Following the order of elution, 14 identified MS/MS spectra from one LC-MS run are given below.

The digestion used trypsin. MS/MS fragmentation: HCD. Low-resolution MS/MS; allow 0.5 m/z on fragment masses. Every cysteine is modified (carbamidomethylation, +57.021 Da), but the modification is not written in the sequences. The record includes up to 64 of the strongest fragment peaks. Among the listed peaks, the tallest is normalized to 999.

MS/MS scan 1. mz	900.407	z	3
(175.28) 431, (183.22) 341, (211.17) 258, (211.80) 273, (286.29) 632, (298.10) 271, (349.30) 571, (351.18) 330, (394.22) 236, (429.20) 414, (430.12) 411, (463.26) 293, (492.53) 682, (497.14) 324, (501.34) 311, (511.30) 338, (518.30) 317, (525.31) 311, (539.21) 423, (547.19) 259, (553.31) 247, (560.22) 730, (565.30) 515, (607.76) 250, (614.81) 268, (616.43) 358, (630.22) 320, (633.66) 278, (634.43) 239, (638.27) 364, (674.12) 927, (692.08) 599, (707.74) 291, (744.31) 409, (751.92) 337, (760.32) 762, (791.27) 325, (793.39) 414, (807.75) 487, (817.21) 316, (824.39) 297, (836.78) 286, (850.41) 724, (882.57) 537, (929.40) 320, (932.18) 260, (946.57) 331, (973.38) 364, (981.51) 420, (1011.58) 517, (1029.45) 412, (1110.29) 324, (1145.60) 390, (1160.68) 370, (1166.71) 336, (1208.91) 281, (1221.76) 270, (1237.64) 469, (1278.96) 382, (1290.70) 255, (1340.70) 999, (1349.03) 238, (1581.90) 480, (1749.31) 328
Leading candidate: LPPASSSTTSGASNTSSTSQGDIM(ox)DQR
Probability: 0.90
Alternatives: n/a
Explained peaks: y1 +R (175.28), y4 +M(ox)DQ (565.30), y6 +DI (793.39), y7 +G (850.41), y10 +TSQ (1166.71), y12 +SS (1340.70), y18^2+ (929.40), b2 +LP (211.17), b6 (553.31), b14^2+ (630.22), b22^2+ (1011.58), y4-H2O (547.19), b9-H2O (824.39), a2 (183.22)

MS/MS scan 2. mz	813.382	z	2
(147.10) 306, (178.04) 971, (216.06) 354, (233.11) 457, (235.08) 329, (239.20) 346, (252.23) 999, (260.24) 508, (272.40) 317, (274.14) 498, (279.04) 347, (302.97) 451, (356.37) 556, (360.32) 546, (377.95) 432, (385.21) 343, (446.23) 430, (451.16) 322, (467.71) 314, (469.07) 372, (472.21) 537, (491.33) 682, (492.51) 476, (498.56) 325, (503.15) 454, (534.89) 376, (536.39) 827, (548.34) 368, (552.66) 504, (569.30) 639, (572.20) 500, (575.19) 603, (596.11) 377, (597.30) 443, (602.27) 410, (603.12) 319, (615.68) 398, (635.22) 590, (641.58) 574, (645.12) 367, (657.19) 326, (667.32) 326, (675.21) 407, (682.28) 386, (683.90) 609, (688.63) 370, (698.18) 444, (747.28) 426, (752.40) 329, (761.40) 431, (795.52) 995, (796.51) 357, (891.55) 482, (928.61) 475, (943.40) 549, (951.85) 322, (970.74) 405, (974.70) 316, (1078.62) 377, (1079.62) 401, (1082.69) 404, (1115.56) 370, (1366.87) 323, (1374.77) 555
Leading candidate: NHGEVDHLDGEYIK
Probability: 0.90
Alternatives: n/a
Explained peaks: y1 +K (147.10), y2 +I (260.24), y8 (974.70), y12 (1374.77), b2 +NH (252.23)

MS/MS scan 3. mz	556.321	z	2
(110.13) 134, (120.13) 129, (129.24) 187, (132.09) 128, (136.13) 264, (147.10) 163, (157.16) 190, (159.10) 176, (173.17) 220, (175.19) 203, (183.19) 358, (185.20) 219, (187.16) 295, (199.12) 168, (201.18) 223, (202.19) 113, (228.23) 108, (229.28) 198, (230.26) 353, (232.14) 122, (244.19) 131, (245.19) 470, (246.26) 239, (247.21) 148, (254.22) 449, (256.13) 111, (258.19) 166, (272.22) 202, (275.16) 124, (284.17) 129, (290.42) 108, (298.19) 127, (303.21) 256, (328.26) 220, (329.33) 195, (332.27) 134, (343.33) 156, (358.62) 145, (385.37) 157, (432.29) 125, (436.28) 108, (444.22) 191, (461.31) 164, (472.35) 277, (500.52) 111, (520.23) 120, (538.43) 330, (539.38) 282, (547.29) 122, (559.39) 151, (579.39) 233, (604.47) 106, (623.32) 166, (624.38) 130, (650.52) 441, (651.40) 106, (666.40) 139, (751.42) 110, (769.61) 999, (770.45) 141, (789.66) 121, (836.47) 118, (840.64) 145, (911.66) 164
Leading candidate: ISAAPLSPEVK
Probability: 0.99
Alternatives: n/a
Explained peaks: y1 +K (147.10), y2 +V (246.26), y4 +PE (472.35), y5 +S (559.39), y7 +PL (769.61), y7^2+ (385.37), y8 +A (840.64), y9 +A (911.66), b2 +IS (201.18), b3 +A (272.22), b4 +A (343.33), y2-H2O (228.23), b2-H2O (183.19), b3-H2O (254.22), a2 (173.17), a3 (244.19), p-H2O^2+ (547.29), y7 13C (770.45)

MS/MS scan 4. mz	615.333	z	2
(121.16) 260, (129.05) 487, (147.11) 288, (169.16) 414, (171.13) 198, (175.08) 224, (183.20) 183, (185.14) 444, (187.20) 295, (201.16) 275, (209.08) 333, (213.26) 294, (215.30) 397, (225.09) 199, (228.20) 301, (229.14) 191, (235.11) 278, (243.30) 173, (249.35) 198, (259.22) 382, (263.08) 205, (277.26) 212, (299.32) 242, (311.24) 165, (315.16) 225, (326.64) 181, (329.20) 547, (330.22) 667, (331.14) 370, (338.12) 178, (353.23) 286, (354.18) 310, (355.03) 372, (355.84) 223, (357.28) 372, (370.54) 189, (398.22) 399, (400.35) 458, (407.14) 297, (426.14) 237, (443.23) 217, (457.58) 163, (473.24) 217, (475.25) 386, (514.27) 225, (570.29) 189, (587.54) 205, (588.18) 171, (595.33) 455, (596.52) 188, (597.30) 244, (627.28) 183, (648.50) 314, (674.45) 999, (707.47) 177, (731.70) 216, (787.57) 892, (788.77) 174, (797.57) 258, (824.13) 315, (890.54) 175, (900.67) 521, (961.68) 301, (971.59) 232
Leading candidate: SGNALLSGLQNR
Probability: 0.99
Alternatives: n/a
Explained peaks: y1 +R (175.08), y5 (587.54), y6 +S (674.45), y7 +L (787.57), y8 +L (900.67), y9 +A (971.59), b3 +SGN (259.22), b4 +A (330.22), b5 +L (443.23)

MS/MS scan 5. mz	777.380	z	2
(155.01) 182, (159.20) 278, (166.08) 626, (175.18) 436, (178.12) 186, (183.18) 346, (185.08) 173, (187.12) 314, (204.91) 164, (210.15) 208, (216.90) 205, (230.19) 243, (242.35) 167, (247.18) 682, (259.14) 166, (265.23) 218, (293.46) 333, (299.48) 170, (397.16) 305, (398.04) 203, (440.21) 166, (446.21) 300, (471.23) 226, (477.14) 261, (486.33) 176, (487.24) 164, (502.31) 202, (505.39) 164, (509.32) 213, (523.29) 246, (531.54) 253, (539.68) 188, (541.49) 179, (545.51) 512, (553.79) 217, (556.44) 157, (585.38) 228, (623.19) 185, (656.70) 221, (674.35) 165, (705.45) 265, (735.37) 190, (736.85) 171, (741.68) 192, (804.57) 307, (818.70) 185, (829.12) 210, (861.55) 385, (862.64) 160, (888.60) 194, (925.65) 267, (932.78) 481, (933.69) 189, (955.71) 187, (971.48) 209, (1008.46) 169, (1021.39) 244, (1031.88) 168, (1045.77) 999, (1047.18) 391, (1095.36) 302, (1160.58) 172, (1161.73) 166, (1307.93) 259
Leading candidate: VM(ox)FEVAGVTEEQAK
Probability: 0.90
Alternatives: n/a
Explained peaks: y6 (705.45), y7 +V (804.57), y8 +G (861.55), y11 +EVA (1160.58), b2 +VM(ox) (247.18), b4 +FE (523.29), b4-H2O (505.39), y8 13C (862.64)

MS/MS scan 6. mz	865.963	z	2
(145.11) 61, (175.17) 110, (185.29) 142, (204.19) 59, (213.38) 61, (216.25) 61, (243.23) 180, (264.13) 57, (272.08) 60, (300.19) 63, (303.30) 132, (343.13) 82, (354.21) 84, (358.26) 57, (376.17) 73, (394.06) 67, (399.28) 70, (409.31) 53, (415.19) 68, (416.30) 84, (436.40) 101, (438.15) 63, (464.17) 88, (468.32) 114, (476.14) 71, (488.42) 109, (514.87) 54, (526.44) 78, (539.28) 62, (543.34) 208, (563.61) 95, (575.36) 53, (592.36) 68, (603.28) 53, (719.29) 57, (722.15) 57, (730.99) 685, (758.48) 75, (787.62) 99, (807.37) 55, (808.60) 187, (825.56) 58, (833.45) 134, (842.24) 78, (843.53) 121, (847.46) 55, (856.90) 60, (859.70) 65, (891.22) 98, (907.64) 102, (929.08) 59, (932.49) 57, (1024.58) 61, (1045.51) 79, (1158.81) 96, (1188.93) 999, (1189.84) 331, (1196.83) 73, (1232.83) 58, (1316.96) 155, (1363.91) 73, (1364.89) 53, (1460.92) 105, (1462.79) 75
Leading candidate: TANQQPALVAASVAAYR
Probability: 0.90
Alternatives: n/a
Explained peaks: y1 +R (175.17), y3 +AY (409.31), y8 (808.60), y9 +V (907.64), y12 +PAL (1188.93), y13 +Q (1316.96), b4 (415.19), b5 +Q (543.34), b5-NH3 (526.44), a2 (145.11), y12 13C (1189.84)

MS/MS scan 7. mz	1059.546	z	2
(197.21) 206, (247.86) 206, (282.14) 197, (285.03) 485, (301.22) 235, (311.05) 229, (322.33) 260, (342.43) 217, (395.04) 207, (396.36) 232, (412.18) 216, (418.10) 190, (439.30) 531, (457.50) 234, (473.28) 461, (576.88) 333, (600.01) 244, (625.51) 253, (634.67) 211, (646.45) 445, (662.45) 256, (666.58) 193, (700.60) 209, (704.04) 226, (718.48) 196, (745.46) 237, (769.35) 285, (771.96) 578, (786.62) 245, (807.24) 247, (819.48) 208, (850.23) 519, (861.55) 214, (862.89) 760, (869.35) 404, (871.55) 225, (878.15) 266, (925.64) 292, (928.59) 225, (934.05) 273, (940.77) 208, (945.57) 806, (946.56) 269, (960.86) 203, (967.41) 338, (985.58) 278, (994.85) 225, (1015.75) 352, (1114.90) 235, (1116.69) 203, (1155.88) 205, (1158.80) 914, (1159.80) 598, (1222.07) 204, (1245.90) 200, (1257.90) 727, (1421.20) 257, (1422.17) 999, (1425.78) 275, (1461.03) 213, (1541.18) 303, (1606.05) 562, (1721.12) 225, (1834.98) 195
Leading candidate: VGQIDGQYVVNPTTEQLTR
Probability: 0.90
Alternatives: n/a
Explained peaks: y5 (646.45), y8 +PTT (945.57), y10 +VN (1158.80), y11 +V (1257.90), y14 +GQY (1606.05), y15 +D (1721.12), b3 +VGQ (285.03), b8 (861.55), y8-NH3 (928.59), y8 13C (946.56), y10 13C (1159.80)

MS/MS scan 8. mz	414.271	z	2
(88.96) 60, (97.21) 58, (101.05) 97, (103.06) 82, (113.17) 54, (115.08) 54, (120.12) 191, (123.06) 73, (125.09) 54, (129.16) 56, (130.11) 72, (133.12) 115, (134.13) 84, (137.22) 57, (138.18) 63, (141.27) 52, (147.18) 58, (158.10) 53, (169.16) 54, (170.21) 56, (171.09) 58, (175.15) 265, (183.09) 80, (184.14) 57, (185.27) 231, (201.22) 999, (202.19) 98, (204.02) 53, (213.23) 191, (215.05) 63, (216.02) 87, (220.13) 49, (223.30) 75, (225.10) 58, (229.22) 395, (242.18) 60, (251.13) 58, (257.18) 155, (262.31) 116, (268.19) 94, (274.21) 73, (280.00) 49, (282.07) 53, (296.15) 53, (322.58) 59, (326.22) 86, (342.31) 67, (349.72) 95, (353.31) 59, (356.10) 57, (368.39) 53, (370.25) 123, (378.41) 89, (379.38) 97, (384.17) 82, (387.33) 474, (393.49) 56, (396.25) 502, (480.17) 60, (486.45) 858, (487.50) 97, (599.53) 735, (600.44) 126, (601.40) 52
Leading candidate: DLIVLVR
Probability: 0.99
Alternatives: n/a
Explained peaks: y1 +R (175.15), y2 +V (274.21), y3 +L (387.33), y4 +V (486.45), y5 +I (599.53), b2 +DL (229.22), b3 +I (342.31), a2 (201.22), y4 13C (487.50), y5 13C (600.44)

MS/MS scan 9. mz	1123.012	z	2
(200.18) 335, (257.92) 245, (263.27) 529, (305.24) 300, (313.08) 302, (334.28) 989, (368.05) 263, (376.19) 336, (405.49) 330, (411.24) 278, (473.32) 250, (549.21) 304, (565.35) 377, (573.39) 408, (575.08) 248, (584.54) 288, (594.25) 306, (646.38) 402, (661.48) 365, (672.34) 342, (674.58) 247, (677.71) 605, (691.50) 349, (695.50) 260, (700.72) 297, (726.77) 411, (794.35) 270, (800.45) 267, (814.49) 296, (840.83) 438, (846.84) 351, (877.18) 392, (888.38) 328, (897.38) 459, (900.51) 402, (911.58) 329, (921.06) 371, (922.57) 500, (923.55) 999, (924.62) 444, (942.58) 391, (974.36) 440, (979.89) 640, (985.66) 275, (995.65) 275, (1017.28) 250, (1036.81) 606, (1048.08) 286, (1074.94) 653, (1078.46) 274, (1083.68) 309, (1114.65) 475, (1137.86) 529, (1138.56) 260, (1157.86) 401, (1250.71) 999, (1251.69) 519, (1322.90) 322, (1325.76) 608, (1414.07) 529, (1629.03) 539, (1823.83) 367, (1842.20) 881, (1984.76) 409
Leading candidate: FDAAPDNTYLTLSTDEDAASK
Probability: 0.99
Alternatives: n/a
Explained peaks: y3 +ASK (305.24), y4 +A (376.19), y9 (923.55), y10 +L (1036.81), y11 +T (1137.86), y12 +L (1250.71), y13 +Y (1414.07), y15 +NT (1629.03), y17^2+ +PD (921.06), b2 +FD (263.27), b3 +A (334.28), b4 +A (405.49), b9 (995.65), b12 +LTL (1322.90), y5-H2O (473.32), b8-H2O (814.49), y9 13C (924.62), y12 13C (1251.69)

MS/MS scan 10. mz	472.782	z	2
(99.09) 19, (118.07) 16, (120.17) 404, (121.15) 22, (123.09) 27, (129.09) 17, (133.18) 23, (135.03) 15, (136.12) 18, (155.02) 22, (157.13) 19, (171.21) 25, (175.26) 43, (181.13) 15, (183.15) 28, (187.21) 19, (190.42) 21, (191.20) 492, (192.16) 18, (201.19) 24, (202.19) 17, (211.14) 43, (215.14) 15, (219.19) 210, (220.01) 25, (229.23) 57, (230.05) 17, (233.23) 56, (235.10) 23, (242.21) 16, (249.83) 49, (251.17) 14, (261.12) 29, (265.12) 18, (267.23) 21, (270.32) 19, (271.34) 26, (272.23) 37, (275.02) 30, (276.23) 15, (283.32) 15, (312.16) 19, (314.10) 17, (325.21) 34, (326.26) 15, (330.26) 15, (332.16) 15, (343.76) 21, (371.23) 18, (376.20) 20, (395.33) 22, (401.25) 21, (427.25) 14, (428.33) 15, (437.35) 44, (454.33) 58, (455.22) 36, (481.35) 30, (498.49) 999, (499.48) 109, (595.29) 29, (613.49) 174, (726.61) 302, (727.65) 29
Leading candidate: AFLDPLIR
Probability: 0.99
Alternatives: n/a
Explained peaks: y1 +R (175.26), y3 +LI (401.25), y4 +P (498.49), y4^2+ (249.83), y5 +D (613.49), y6 +L (726.61), y7^2+ +F (437.35), b2 +AF (219.19), y2-NH3 (271.34), y4-NH3 (481.35), b2-H2O (201.19), a2 (191.20), imm. F (120.17), y4 13C (499.48), y6 13C (727.65)

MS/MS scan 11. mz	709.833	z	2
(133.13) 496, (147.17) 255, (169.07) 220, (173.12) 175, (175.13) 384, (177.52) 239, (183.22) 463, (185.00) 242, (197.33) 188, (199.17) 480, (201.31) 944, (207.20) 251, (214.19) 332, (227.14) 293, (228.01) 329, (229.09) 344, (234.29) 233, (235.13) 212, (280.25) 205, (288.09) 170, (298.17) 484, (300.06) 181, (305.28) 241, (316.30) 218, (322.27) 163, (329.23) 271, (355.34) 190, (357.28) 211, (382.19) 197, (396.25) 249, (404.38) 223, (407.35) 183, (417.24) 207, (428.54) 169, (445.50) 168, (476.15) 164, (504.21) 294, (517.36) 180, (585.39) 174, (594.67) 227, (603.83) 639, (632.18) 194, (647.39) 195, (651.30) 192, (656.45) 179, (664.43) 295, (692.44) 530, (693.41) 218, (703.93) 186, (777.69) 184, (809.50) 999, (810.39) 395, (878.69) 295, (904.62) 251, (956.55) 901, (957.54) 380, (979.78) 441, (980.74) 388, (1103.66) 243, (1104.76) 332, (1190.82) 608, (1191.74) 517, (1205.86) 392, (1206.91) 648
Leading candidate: EVSFFTQEFER
Probability: 0.98
Alternatives: n/a
Explained peaks: y1 +R (175.13), y6 (809.50), y7 +F (956.55), y8 +F (1103.66), y9 +S (1190.82), b2 +EV (229.09), b3 +S (316.30), b3-H2O (298.17), a2 (201.31), a3 (288.09), y6 13C (810.39), y7 13C (957.54), y9 13C (1191.74)

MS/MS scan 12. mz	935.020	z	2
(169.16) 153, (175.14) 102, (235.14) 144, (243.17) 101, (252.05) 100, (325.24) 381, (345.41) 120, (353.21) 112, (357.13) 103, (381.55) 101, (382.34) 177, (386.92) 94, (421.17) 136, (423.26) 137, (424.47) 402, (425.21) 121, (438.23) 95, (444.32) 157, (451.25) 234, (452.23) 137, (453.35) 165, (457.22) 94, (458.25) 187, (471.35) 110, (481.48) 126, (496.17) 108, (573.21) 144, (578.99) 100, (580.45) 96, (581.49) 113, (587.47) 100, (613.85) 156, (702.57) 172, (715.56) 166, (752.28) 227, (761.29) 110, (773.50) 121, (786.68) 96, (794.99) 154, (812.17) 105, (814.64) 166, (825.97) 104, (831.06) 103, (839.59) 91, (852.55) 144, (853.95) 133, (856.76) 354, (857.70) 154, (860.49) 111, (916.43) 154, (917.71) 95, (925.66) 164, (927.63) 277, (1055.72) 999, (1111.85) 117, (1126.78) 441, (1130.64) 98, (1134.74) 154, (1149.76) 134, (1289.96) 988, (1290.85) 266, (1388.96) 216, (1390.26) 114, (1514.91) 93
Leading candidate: GVPVQVYAGAANAGAVLVGR
Probability: 0.90
Alternatives: n/a
Explained peaks: y1 +R (175.14), y4 +LVG (444.32), y9 (856.76), y10 +A (927.63), y12 +GA (1055.72), y13 +A (1126.78), y14 +Y (1289.96), y15 +V (1388.96), b4 (353.21), b5 +Q (481.48), b6 +V (580.45), b8 +YA (814.64), y9-NH3 (839.59), b10-NH3 (925.66), a4 (325.24), a5 (453.35), a7 (715.56), a8 (786.68), y9 13C (857.70), y14 13C (1290.85)

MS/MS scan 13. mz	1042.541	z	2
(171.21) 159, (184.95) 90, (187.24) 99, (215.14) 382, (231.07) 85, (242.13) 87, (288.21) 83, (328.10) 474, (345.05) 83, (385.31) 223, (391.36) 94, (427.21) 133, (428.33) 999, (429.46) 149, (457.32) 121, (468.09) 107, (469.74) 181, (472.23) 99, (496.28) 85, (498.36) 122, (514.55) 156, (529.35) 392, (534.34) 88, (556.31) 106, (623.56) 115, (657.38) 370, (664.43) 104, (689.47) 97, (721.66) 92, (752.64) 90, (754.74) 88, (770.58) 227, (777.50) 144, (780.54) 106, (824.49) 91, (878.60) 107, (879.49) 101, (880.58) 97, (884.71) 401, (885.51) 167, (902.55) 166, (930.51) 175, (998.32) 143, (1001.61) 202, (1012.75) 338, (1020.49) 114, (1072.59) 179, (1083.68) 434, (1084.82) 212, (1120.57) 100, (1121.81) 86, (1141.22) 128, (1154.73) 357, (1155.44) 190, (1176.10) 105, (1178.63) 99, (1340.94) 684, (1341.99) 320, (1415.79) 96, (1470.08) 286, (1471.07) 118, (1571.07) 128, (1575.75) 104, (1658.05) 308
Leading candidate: DVLVSTEWAAQNLQTPGVR
Probability: 0.99
Alternatives: n/a
Explained peaks: y4 (428.33), y5 +T (529.35), y6 +Q (657.38), y7 +L (770.58), y8 +N (884.71), y9 +Q (1012.75), y10 +A (1083.68), y11 +A (1154.73), y12 +W (1340.94), y13 +E (1470.08), y14 +T (1571.07), y15 +S (1658.05), b2 +DV (215.14), b3 +L (328.10), b4 +V (427.21), b5 +S (514.55), b8 +TEW (930.51), b9 +A (1001.61), b10 +A (1072.59), y7-H2O (752.64), b5-H2O (496.28), a2 (187.24), a8 (902.55), y4 13C (429.46), y8 13C (885.51), y10 13C (1084.82), y12 13C (1341.99), y13 13C (1471.07)

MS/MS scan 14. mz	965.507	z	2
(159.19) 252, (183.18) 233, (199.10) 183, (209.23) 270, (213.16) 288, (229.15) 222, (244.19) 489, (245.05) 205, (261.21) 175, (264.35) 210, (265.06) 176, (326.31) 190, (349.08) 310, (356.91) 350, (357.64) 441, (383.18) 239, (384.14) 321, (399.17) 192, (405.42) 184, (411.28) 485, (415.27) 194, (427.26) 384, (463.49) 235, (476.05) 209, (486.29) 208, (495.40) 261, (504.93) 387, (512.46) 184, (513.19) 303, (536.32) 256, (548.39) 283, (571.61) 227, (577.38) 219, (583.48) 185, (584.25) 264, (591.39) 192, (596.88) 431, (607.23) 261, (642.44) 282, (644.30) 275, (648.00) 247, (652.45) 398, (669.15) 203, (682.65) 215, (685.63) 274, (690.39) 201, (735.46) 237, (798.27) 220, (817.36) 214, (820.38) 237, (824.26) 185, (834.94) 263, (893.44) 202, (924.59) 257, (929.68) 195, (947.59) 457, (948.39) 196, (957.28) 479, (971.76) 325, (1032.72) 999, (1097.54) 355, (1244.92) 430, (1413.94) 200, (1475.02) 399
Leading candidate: WGLVTEVLPDQDALFAR
Probability: 0.90
Alternatives: n/a
Explained peaks: y5 (577.38), y9 (1032.72), y11 +VL (1244.92), y13 +TE (1475.02), b2 +WG (244.19), b3 +L (357.64)